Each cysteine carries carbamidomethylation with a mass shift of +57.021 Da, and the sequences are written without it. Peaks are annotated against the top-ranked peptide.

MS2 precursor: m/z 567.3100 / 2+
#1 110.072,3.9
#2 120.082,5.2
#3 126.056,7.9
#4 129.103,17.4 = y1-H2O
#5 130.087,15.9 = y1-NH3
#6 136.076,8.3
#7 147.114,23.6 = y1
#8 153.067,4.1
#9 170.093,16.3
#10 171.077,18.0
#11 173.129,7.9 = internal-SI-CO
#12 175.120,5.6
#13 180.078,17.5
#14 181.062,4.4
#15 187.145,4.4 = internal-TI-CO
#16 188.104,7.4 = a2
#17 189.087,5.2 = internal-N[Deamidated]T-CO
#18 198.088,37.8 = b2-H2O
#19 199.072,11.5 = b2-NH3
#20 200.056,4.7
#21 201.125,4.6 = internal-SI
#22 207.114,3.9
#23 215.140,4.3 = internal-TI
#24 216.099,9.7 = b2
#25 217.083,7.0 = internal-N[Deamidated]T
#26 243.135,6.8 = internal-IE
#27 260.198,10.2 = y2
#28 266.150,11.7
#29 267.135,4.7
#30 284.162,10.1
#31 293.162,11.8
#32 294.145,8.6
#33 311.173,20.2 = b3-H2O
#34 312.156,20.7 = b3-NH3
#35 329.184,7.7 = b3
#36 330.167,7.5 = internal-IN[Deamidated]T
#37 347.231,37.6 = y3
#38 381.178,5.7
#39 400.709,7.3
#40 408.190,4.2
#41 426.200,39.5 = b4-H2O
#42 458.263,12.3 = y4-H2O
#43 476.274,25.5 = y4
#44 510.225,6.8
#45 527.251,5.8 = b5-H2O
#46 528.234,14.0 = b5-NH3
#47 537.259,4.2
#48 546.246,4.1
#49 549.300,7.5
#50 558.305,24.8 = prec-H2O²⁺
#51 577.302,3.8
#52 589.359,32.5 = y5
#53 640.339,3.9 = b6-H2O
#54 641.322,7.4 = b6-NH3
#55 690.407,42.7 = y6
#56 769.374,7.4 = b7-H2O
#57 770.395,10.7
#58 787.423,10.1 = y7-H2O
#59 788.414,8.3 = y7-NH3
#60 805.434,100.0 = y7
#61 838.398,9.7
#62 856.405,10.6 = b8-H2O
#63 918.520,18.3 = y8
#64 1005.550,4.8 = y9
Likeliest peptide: QSIN[Deamidated]TIESLK 99%
Calculated monoisotopic mass: 1132.5976 Da
Error: +6.9 ppm
Intensity explained: 75%
Cleavages seen: 9 of 9
Taxon: Homo sapiens

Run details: The biological material was derived from Homo sapiens. The enzyme used for digestion was trypsin. The experiment used HCD for fragmentation.